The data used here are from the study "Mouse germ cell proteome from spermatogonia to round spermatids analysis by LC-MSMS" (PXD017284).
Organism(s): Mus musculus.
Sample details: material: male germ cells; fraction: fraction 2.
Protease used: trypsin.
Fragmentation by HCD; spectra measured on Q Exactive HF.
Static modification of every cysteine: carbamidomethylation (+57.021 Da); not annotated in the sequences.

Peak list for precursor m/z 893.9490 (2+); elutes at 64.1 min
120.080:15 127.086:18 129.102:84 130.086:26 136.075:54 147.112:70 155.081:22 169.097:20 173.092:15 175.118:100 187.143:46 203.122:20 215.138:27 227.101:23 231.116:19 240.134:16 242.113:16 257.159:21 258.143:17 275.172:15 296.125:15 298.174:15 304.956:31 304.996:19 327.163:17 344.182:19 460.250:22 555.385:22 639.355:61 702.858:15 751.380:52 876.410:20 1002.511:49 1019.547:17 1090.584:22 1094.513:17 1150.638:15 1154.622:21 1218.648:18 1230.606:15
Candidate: GPSPETGAAAM(+15.99)AESIIIR, probability 90%
Calculated monoisotopic mass: 1785.8931 Da | Mass error: -5.4 ppm | Matched intensity: 19% | Bond coverage: 6 of 17 | Taxon: Mus musculus | Observed mass: 1785.883 Da
Identified fragments: y1 +R at 175.118, y9 at 1019.547, y10 +A at 1090.584, y12 +GA at 1218.648, b2 +GP at 155.081, b3 +S at 242.113, a2 at 127.086